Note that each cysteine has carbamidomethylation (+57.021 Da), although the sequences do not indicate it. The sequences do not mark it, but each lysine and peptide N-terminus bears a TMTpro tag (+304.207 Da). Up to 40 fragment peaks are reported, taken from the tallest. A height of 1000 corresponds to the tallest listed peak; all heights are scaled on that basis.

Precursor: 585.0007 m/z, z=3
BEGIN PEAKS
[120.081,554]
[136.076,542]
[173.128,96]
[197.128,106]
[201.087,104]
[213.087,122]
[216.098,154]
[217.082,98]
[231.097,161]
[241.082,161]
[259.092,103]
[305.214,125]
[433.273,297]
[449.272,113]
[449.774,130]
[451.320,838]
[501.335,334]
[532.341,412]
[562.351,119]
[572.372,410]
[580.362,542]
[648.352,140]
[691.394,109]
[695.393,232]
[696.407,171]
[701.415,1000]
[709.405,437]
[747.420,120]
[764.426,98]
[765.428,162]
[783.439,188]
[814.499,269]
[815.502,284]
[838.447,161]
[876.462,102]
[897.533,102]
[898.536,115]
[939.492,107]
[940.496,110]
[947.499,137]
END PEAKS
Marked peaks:
int. AE	201.087
int. TE-18	213.087
int. TE	231.097
int. EE-18	241.082
int. EE	259.092
cleaved tag	305.214
y1	451.320
b2	501.335
y2-18	562.351
b3	572.372
y2	580.362
y3-18	691.394
b4	701.415
y3	709.405
b5	814.499
b5 13C	815.502
y4	838.447
b6-18	897.533
b6-18 13C	898.536
y5	939.492
y5 13C	940.496
Proposed peptide: PVAELTEEEK, probability 99%
PTMs: only the fixed ones
Elemental formula: C65[13C]14H131N13[15N]4O26
Calculated monoisotopic mass: 1751.9802 Da
Precursor mass error: +0.0 ppm
Cleavages seen: 8 of 9
Protein: Small ribosomal subunit protein uS7m (Mrps7, Q80X85)
Protein positions: 54-63
Protein's organism: Mus musculus
Observed mass: 1751.980 Da
Residues the ladder does not order: P1-V2

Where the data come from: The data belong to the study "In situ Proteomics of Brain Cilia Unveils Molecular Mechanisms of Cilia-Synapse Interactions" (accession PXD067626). The sample material stems from Mus musculus. Sample conditions: extract: streptavidin-enriched biotinylated proteins; fraction: fraction 3. Proteolytic enzyme: trypsin. The fragmentation method was HCD.